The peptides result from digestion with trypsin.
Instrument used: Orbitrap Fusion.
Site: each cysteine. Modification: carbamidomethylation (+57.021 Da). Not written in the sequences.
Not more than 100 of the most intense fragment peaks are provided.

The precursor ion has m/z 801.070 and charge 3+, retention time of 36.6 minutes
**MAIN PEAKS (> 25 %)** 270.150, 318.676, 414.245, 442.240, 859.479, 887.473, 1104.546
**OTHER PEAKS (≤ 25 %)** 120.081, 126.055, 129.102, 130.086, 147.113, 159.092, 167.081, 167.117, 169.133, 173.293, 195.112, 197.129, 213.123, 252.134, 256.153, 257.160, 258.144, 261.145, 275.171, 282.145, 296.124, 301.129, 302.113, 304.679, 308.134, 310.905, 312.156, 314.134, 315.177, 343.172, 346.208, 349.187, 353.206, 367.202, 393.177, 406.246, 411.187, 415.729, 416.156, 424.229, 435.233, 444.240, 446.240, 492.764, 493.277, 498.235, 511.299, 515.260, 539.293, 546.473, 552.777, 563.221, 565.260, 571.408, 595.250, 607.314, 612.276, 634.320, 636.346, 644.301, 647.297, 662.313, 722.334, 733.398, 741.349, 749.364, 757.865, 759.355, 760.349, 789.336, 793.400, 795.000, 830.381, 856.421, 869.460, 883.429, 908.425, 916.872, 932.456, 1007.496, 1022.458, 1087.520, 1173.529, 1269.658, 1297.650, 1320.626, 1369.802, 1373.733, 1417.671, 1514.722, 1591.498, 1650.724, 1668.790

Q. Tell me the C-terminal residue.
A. Lysine, K.

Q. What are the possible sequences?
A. ERGVPPPPGPPSEPVDWNFAQK
Assignment confidence: very high, 99%

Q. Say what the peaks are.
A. 120.081 -> imm. F, 129.102 -> y1-H2O, 130.086 -> y1-NH3, 147.113 -> y1, 159.092 -> imm. W, 167.117 -> PP-CO internal, 169.133 -> VP-CO internal, 195.112 -> PP internal, 197.129 -> VP internal, 252.134 -> PPG internal, 257.160 -> y2-H2O, 258.144 -> y2-NH3, 261.145 -> b5-H2O++, 270.150 -> b5++, 275.171 -> y2, 282.145 -> PPS internal, 296.124 -> PSE-H2O internal, 301.129 -> WN internal, 302.113 -> DW internal, 312.156 -> PVD internal, 314.134 -> PSE internal, 315.177 -> a3, 318.676 -> b6++, 343.172 -> b3, 346.208 -> y3, 349.187 -> PPPG internal, 367.202 -> b7++, 411.187 -> PPSE internal, 414.245 -> a4, 415.729 -> b8++, 416.156 -> DWN internal, 424.229 -> b4-H2O, 435.233 -> b9-H2O++, 442.240 -> b4, 444.240 -> b9++, 446.240 -> PPPPG internal, 492.764 -> b10++, 493.277 -> y4, 498.235 -> PVDW internal, 511.299 -> a5, 539.293 -> b5, 552.777 -> y9++, 563.221 -> DWNF internal, 565.260 -> PGPPSE internal, 607.314 -> y5, 612.276 -> PVDWN internal, 636.346 -> b6, 733.398 -> b7, 757.865 -> y13++, 793.400 -> y6, 859.479 -> a9, 869.460 -> b9-H2O, 883.429 -> y16++, 887.473 -> b9, 908.425 -> y7, 1007.496 -> y8, 1087.520 -> y9-NH3, 1104.546 -> y9, 1269.658 -> a13, 1297.650 -> b13, 1320.626 -> y11, 1417.671 -> y12, 1514.722 -> y13, 1668.790 -> y15

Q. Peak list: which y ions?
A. y1, y2, y3, y4, y5, y6, y7, y8, y9, y11, y12, y13, y15 and y16.